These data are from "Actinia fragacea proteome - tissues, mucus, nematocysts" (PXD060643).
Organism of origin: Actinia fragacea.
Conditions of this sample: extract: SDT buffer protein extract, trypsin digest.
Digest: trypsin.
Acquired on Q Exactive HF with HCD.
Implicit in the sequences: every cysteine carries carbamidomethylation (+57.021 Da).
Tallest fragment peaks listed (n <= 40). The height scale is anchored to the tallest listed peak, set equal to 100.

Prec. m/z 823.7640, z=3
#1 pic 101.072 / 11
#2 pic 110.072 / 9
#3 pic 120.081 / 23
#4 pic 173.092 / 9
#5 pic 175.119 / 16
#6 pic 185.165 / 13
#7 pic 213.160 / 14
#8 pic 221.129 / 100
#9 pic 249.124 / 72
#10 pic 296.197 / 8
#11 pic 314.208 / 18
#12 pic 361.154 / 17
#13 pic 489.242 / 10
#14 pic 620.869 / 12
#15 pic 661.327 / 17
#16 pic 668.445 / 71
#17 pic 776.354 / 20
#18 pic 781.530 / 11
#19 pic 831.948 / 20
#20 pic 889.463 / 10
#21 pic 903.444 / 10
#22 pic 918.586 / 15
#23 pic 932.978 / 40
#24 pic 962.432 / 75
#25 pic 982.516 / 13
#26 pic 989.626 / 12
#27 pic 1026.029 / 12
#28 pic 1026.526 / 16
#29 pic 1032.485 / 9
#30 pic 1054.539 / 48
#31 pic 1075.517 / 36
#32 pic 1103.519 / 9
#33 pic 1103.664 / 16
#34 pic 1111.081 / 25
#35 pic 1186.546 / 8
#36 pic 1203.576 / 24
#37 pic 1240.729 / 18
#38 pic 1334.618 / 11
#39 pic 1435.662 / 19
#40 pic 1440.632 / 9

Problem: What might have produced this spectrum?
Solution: {"TFLGSVSDYCVHNAHIPVVVVR": "confident, 99%"}

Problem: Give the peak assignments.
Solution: 110.072 = immonium H, 120.081 = immonium F, 175.119 = y1, 221.129 = a2, 249.124 = b2, 296.197 = int. PVV, 620.869 = y11(2+), 668.445 = y6, 776.354 = b14(2+), 781.530 = y7, 831.948 = y14(2+), 889.463 = y15(2+), 918.586 = y8, 932.978 = y16(2+), 982.516 = y17(2+), 989.626 = y9, 1026.029 = y18(2+), 1026.526 = y18(2+) iso1, 1054.539 = y19(2+), 1103.664 = y10, 1111.081 = y20(2+), 1240.729 = y11
Probable second peptide in the scan: LVTMQIWDTAGQER, charge 2, m/z 824.41; its peaks: 213.160 = b2, 314.208 = b3, 489.242 = y4, 661.327 = y6, 962.432 = y8, 1075.517 = y9, 1203.576 = y10, 1334.618 = y11, 1435.662 = y12